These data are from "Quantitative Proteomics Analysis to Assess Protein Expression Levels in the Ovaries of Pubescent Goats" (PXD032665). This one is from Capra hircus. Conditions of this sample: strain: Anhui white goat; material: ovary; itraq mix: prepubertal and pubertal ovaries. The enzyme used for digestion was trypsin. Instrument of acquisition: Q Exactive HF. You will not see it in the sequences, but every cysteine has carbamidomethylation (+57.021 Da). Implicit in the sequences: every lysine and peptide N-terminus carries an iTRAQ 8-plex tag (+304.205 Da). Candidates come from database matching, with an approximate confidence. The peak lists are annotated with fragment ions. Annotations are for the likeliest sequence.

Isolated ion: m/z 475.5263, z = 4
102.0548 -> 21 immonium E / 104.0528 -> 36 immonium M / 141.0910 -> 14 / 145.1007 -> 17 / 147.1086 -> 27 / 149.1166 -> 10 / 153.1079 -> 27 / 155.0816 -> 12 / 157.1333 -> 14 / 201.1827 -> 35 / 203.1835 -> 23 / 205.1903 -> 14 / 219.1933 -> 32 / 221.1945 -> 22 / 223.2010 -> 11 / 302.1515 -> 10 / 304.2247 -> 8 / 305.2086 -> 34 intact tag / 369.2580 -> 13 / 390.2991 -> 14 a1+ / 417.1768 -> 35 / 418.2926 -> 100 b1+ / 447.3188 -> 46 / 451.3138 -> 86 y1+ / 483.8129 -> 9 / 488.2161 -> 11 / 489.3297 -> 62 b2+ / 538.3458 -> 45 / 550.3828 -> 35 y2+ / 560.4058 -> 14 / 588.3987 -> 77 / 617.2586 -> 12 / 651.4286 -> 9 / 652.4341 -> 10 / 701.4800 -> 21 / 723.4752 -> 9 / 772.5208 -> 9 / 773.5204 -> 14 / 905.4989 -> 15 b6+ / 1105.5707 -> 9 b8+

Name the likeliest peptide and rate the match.
1. LAPGFDAEMIVK, probability 99%
Further peaks fit a co-eluting peptide: IGLIALSK (3+), giving y2+ 538.3458, b3+ 588.3987, y3+ 651.4286, b4+ 701.4800, b5+ 772.5208